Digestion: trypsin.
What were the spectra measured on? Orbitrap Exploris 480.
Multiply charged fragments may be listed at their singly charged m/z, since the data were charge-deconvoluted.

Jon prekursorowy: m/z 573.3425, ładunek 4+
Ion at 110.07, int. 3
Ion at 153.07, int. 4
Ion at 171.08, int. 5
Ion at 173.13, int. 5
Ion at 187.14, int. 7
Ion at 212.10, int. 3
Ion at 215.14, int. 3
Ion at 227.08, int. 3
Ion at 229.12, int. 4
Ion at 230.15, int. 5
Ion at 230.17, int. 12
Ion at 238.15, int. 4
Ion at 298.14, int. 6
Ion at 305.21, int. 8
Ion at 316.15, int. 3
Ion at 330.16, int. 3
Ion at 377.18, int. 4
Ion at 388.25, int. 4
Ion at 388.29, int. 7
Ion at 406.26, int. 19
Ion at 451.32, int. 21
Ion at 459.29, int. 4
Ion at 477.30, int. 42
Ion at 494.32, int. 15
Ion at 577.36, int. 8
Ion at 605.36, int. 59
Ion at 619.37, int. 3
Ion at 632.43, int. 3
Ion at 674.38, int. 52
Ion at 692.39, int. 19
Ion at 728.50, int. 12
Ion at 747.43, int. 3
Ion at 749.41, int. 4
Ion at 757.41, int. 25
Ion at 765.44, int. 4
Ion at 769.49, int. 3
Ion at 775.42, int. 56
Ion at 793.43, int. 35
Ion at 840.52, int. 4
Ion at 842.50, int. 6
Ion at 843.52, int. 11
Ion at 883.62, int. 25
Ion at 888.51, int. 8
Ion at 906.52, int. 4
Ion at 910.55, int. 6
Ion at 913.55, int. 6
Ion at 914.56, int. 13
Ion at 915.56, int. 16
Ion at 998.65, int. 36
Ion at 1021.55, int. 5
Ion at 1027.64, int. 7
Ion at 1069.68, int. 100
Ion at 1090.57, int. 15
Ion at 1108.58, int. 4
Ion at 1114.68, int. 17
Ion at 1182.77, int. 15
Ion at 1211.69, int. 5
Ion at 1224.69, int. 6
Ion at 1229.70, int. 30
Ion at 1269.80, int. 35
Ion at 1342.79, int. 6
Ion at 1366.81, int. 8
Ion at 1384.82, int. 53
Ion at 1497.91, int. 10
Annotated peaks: 451.32 y1; 883.62 y2; 998.65 y3; 1069.68 y4; 1182.77 y5; 1269.80 y6; 1384.82 y7; 1497.91 y8; 406.26 b1; 477.30 b2; 605.36 b3; 692.39 b4; 793.43 b5; 906.52 b6; 1021.55 b7; 1108.58 b8; 1366.81 y7-H2O; 459.29 b2-H2O; 674.38 b4-H2O; 775.42 b5-H2O; 888.51 b6-H2O; 1090.57 b8-H2O; 577.36 a3; 765.44 a5; 187.14 internal TI-CO; 215.14 internal TI; 229.12 internal ID; 298.14 internal IDS-H2O; 316.15 internal IDS; 330.16 internal TID; 619.37 internal ADK[+304.2071]; 305.21 whole tag
Sequences that fit:
1) [+304.2071]-TAQSTIDSIADK[+304.2071]K[+304.2071], 99%
Modified residues: a TMTpro tag on the N-terminus, a TMTpro tag on K12 and a TMTpro tag on K13
Molecular formula: C81[13C]21H175N19[15N]6O32
Explained intensity: 73%
Bonds covered: 12 of 12
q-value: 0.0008